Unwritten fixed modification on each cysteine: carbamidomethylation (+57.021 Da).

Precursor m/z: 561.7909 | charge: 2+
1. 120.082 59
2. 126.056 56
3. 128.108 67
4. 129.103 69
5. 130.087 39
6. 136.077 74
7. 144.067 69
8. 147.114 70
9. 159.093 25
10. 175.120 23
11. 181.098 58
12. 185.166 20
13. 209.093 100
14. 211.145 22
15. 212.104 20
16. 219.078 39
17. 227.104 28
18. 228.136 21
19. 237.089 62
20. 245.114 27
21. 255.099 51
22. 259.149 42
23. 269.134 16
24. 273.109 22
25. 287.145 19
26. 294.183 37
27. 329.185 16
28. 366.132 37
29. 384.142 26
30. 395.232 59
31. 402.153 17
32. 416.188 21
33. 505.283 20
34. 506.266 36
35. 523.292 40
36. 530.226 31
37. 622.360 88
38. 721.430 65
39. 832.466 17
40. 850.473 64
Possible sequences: {"[+42.0106]-ETEVVQTFK": "90%"}
Modified residues: acetylation on the N-terminus | Molecular formula: C50H79N11O18 | Calculated mass: 1121.5605 Da | Share of listed intensity explained: 54% | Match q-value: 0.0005 | Stretches of unproven order: E1-T2
What each peak is: [(120.082, "imm(F)"), (129.103, "y1-H2O"), (130.087, "y1-NH3"), (144.067, "a1"), (147.114, "y1"), (228.136, "int VQ"), (245.114, "a2"), (255.099, "b2-H2O"), (273.109, "b2"), (294.183, "y2"), (329.185, "int VQT"), (384.142, "b3-H2O"), (395.232, "y3"), (402.153, "b3"), (505.283, "y4-H2O"), (506.266, "y4-NH3"), (523.292, "y4"), (622.360, "y5"), (721.430, "y6"), (832.466, "y7-H2O"), (850.473, "y7")]

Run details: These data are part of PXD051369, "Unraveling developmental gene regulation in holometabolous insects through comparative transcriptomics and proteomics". Source organism: Bombyx mori. Sample details: material: whole animal; time: egg, freshly laid (white); stage: egg. The protease used was trypsin. The measurements used Orbitrap Exploris 480 as the mass spectrometer and HCD for fragmentation.